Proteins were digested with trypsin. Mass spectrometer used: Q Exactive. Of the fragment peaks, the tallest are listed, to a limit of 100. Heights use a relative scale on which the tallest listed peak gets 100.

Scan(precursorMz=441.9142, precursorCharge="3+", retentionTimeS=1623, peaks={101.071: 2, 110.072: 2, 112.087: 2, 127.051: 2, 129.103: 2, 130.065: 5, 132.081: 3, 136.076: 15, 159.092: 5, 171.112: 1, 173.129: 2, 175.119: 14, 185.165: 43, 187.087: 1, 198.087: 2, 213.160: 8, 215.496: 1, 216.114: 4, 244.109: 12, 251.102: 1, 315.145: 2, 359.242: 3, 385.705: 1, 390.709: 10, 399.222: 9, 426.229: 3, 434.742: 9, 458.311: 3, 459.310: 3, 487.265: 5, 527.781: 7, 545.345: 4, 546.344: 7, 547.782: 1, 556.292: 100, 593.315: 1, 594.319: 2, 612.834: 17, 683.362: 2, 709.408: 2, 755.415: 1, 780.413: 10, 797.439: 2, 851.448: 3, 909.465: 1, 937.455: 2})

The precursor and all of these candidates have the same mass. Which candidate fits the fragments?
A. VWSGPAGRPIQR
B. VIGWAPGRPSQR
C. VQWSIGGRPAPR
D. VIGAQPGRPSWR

VIGWAPGRPSQR, labeled B. Totals of matched b and y ions: 2 for A, 9 for B, 2 for C and 5 for D.

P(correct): 99%
Annotated peaks:
  101.07 immonium Q
  112.09 immonium R-NH3
  159.09 immonium W
  171.11 int IG
  175.12 y1
  185.17 a2
  213.16 b2
  216.11 int GW-CO
  244.11 int GW
  315.15 int GWA
  390.71 y7-NH3²⁺
  399.22 y7²⁺
  426.23 y8-NH3²⁺
  434.74 y8²⁺
  487.27 y4
  527.78 y9²⁺
  547.78 y10-NH3²⁺
  556.29 y10²⁺
  612.83 y11²⁺
  683.36 y6-NH3
  780.41 y7-NH3
  797.44 y7
  851.45 y8-NH3